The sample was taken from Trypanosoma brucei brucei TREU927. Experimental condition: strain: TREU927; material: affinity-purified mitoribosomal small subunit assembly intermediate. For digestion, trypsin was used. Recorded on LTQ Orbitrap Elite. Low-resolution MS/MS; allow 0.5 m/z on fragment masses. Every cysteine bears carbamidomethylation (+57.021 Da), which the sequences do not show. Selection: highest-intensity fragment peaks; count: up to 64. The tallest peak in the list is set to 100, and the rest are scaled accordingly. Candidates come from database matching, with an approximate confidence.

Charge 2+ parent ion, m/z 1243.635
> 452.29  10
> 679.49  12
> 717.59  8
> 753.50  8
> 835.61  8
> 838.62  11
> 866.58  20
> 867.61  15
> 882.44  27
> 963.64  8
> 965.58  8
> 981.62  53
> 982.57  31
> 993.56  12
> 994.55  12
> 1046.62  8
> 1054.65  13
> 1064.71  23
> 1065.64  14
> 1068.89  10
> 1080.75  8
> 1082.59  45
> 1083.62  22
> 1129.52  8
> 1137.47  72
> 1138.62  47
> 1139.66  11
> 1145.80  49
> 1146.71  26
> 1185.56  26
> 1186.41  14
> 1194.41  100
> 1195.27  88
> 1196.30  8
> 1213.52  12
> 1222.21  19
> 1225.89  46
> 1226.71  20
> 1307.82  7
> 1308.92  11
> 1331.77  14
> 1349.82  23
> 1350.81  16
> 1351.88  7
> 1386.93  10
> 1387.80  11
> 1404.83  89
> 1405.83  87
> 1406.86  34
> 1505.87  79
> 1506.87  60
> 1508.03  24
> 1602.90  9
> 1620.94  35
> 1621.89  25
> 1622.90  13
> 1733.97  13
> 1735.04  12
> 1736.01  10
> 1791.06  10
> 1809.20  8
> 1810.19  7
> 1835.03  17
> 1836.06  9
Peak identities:
ion	m/z
y7	679.49
y9 +GV	835.61
y11 +GT	993.56
y12 +S	1080.75
y15 +GIG	1307.82
y16 +P	1404.83
y17 +T	1505.87
y18 +D	1620.94
y19 +L	1733.97
y20 +T	1835.03
y23 2+ +EAT	1068.89
y25 2+ +PG	1145.80
y26 2+ +P	1194.41
b8	753.50
b9 +L	866.58
b10 +D	981.62
b11 +T	1082.59
b14 +PGI	1349.82
y16-H2O	1386.93
y16-NH3	1387.80
y18-H2O	1602.90
b10-H2O	963.64
b11-H2O	1064.71
b14-H2O	1331.77
a5	452.29
a9	838.62
a11	1054.65
b10 13C	982.57
b11-H2O 13C	1065.64
b11 13C	1083.62
b14 13C	1350.81
y16 13C	1405.83
y17 13C	1506.87
y18 13C	1621.89
y19 13C	1735.04
y20 13C	1836.06
Best match: VPPGEATTLDTPGIGSGTGVSGTTSVK
Assignment confidence: 99%
Also possible: none in contention
Elemental formula: C105H176N28O41
Theoretical neutral mass: 2485.2548 Da
Matched intensity: 62%
Taxon: Trypanosoma brucei
Stretches of unproven order: P3-G4, E5-T7, G13-I14, G17-T18, G19-V20, S21-K27